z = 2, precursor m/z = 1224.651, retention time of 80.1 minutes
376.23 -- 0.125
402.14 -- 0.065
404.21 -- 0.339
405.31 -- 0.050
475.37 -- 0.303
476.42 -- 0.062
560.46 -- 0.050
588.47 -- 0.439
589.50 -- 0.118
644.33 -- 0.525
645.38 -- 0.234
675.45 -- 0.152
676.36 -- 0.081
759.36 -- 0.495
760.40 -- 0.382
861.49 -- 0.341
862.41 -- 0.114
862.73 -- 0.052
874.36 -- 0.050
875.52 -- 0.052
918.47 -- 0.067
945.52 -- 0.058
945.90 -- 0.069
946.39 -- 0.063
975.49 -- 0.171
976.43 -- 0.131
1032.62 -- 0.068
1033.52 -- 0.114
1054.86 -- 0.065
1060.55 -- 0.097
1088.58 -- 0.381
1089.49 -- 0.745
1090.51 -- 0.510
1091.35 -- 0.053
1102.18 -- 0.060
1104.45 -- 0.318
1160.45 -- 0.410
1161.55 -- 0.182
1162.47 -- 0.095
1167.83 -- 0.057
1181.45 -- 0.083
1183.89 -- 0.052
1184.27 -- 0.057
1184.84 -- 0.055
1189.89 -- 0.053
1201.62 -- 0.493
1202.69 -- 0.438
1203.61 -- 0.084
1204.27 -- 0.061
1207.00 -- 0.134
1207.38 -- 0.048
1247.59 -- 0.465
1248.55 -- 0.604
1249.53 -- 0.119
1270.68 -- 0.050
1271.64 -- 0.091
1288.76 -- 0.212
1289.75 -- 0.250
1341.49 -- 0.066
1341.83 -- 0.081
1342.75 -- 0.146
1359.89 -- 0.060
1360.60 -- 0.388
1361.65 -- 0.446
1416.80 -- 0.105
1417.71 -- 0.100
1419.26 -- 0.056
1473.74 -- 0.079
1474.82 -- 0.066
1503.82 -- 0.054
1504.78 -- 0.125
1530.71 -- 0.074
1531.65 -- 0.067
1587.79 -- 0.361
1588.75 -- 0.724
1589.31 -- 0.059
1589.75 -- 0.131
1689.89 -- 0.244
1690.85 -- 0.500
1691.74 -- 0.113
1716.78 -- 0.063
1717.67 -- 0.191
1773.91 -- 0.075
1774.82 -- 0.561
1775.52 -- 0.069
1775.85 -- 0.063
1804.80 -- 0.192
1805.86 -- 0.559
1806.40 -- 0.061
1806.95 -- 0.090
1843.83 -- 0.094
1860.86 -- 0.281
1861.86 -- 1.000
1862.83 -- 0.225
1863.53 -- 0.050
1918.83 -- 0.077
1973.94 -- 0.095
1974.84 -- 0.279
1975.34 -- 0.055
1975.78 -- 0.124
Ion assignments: a1 (376.23), y3 (402.14), b1 (404.21), b1 isotope (405.31), b2 (475.37), b2 isotope (476.42), a3 (560.46), b3 (588.47), b3 isotope (589.50), y5 (644.33), y5 isotope (645.38), b4 (675.45), b4 isotope (676.36), y6 (759.36), b6 (861.49), b6 isotope (862.41), y7 (874.36), b7 (918.47), y8 (945.52), b8 (975.49), b8 isotope (976.43), y9 (1032.62), a9 (1060.55), b9 (1088.58), y10 (1089.49), y10 isotope (1090.51), y11 (1160.45), y11 isotope (1161.55), b10 (1201.62), b10 isotope (1202.69), y12 (1247.59), b11-H2O (1270.68), b11 (1288.76), b12-H2O (1341.83), b12 (1359.89), y13 (1360.60), b13 (1416.80), b13 isotope (1417.71), y14 (1473.74), y14 isotope (1474.82), b14 (1503.82), y15 (1530.71), y15 isotope (1531.65), y16 (1587.79), b16 (1689.89), y17 (1716.78), y18 (1773.91), b17 (1804.80), y19-NH3 (1843.83), y19 (1860.86), y20 (1973.94)
First choice: [TMTpro]-VAISGEGGLLSAGSADDLEQVR (secure, 99%)
Formula: C97[13C]7H175N27[15N]2O38; Cleavages seen: 18 of 21; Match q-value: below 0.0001; Observed mass: 2447.287 Da; Order taken from the database: L18-E19, Q20-R22

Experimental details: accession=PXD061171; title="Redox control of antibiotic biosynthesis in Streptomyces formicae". This sample is of Streptomyces formicae origin. Conditions of this sample: material: whole-cell biomass; medium: SFM agar; time: 5 days growth. Cleavage enzyme: trypsin. Instrument: Orbitrap Eclipse, CID. Fragment m/z values are accurate only to about 0.5.